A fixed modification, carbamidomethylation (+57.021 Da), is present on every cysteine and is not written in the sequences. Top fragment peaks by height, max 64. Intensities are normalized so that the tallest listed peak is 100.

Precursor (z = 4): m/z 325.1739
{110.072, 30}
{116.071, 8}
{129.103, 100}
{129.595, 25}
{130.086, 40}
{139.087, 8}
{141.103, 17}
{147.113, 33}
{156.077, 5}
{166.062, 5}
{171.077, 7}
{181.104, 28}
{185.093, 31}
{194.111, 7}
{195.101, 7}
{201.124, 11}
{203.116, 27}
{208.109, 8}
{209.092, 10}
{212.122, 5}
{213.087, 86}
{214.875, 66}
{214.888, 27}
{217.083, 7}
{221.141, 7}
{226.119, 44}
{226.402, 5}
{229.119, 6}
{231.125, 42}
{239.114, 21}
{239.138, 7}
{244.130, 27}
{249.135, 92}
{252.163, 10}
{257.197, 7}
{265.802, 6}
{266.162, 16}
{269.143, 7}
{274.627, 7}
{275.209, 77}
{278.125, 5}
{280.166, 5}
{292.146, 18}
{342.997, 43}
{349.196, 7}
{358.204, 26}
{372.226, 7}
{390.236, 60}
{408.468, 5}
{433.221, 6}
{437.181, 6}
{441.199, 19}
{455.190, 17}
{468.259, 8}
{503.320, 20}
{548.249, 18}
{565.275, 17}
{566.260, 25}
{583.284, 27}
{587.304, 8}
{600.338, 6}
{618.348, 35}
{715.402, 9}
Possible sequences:
* KHTTDPDIDKK | 99%
Modifications: none
Explained intensity: 71%
Bonds covered: 8 of 10
Organism: Homo sapiens
Neutral mass: 1296.666 Da
Annotation: 129.103 y1-18 | 249.135 b2-17 | 213.087 internal-DP | 275.209 y2 | 390.236 y3 | 226.119 b4-17^2 | 130.086 y1-17 | 618.348 y5 | 147.113 y1 | 185.093 internal-DP-28 | 110.072 immonium H | 244.130 internal-DK | 583.284 b5 | 358.204 y6^2 | 566.260 b5-17 | 129.595 y2-17^2 | 239.114 internal-HT | 503.320 y4 | 441.199 internal-DPDI | 292.146 b5^2 | 565.275 b5-18 | 455.190 internal-HTTD | 266.162 b2 | 201.124 internal-DI-28 | 252.163 y4^2 | 715.402 y6 | 468.259 b4 | 372.226 y3-18 | 239.138 y6^3 | 257.197 y2-18 | 217.083 internal-TD | 349.196 b3-18 | 195.101 b5^3 | 229.119 internal-DI | 600.338 y5-18

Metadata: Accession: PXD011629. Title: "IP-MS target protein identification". Sample conditions: material: SDS-PAGE gel band of immunoprecipitate; treatment: immunoprecipitation with monoclonal antibody; extract: antibody pull-down, in-gel digest. Enzymatic digestion was performed using trypsin. Fragmented by HCD.